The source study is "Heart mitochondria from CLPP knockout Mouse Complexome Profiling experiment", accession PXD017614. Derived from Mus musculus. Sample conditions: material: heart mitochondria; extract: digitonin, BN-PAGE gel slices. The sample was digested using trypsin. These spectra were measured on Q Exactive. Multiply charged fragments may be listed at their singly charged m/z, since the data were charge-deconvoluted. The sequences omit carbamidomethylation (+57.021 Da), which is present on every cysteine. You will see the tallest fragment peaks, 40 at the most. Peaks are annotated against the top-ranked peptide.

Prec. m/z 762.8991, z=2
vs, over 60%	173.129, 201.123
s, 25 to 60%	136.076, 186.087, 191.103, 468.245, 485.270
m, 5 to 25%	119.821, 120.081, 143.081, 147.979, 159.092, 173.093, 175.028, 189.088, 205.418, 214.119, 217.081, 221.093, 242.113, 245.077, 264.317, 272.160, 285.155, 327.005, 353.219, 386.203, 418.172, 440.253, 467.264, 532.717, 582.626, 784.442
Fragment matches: 191.103 y2 +TA | 201.123 b2 +SL | 272.160 b3 +A | 386.203 b4 +N | 485.270 b5 +V | 173.093 y2-H2O | 467.264 b5-H2O | 468.245 b5-NH3 | 173.129 a2 | 186.087 int(AN) | 189.088 int(TS) | 214.119 int(NV) | 221.093 int(GY) | 285.155 int(ANV) | 136.076 Imm-Y
Best candidate: SLANVILGGYGTTSTA
P(correct): 0.85
Mods: none; Molecular formula: C66H109N17O24; Calculated mass: 1523.7831 Da; Precursor error: +0.3 ppm; Cleavages seen: 5 of 15; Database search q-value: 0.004; From protein: NAD(P) transhydrogenase, mitochondrial (Nnt, Q61941)